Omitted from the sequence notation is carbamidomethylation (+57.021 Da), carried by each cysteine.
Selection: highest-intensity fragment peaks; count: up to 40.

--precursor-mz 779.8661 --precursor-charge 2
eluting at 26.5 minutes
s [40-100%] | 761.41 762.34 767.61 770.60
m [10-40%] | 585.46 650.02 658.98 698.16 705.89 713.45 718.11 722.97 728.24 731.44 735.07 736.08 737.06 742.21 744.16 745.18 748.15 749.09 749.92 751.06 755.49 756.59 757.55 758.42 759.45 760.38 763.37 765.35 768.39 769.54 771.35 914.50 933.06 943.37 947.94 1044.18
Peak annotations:
| m/z | ion |
|---|---|
| 658.98 | y10++ |
| 744.16 | b6 |
| 770.60 | prec-H2O++ |
Peptide call: LEEQDEFEKTYK (90%)
Chemical formula: C69H103N15O26
Theoretical neutral mass: 1557.7199 Da
Error: -1.4 ppm
Share of listed intensity explained: 10%
Species: Mus musculus
Residues the ladder does not order: L1-E2, E3-E6, F7-K12

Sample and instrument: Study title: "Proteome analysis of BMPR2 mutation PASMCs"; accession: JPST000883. Sampled organism(s): Mus musculus. The sample: material: pulmonary artery smooth muscle cells; genotype: BMPR2 mutant, PERK conditional knockout; treatment: hypoxia. Proteins were digested with trypsin. Instrument used: Orbitrap Fusion ETD. Fragment m/z values are accurate only to about 0.5.